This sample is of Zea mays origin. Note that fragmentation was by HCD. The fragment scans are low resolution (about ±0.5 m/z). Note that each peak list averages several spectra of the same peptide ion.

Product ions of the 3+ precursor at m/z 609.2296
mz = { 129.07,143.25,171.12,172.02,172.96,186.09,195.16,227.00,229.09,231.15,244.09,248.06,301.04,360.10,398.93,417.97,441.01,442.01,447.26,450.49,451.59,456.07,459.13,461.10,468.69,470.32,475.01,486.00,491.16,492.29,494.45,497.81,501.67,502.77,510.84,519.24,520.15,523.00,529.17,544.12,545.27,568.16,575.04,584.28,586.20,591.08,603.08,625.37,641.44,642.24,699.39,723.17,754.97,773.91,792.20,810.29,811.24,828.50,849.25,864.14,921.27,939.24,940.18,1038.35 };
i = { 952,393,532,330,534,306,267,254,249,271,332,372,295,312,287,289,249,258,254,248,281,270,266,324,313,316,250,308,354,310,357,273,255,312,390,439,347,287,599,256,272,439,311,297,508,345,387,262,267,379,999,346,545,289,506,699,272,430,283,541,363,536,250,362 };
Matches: {"AGDGQDDEVESHGHEDE": 0.99}
PTMs: none
Formula: C70H100N22O36
Backbone bonds with an ion: 12 of 16
Marked peaks:
y4	529.17
y5	586.20
y6	723.17
y7	810.29
y8	939.24
y8++	470.32
y9	1038.35
y10++	584.28
y11++	642.24
y12++	699.39
y15++	849.25
b2	129.07
b3	244.09
b4	301.04
b6	544.12
y7 iso1	811.24
y8 iso1	940.18